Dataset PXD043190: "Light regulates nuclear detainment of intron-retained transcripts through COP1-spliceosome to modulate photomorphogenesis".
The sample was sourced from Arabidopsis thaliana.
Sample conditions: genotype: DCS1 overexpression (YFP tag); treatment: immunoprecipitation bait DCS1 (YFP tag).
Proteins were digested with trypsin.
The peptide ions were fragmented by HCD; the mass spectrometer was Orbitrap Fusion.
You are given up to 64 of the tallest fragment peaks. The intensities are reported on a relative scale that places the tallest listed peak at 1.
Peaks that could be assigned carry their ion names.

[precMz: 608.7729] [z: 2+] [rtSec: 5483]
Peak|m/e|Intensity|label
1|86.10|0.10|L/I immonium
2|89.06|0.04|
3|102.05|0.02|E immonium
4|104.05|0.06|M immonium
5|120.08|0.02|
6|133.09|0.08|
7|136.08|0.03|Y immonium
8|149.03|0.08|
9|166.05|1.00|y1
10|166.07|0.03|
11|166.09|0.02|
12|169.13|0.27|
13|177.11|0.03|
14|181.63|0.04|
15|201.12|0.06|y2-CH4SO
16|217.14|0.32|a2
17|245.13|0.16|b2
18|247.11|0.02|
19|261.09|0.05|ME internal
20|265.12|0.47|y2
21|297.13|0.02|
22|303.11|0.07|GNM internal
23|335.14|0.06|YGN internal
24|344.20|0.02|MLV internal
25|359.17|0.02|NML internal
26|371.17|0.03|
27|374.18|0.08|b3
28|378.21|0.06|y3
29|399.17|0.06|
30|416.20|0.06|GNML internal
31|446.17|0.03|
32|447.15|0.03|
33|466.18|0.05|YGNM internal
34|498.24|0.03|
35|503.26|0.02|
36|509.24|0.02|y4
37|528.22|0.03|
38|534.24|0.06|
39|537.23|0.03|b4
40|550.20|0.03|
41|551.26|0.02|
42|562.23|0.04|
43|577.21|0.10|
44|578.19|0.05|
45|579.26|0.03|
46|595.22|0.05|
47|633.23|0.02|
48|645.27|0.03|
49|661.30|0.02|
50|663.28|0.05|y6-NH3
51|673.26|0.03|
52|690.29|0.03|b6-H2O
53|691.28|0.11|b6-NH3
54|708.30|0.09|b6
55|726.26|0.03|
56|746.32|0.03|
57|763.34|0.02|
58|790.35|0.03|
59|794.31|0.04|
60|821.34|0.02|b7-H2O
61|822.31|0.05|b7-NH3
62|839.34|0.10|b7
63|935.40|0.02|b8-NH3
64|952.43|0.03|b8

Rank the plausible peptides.
#1 LMEYGNMLVM[Oxidation] | 99%

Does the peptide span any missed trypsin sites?
The peptide contains none.

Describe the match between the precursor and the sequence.
The m/z should be 608.7742 in theory, so the error is -2.1 ppm.

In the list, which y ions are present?
y1, y2, y3 and y4.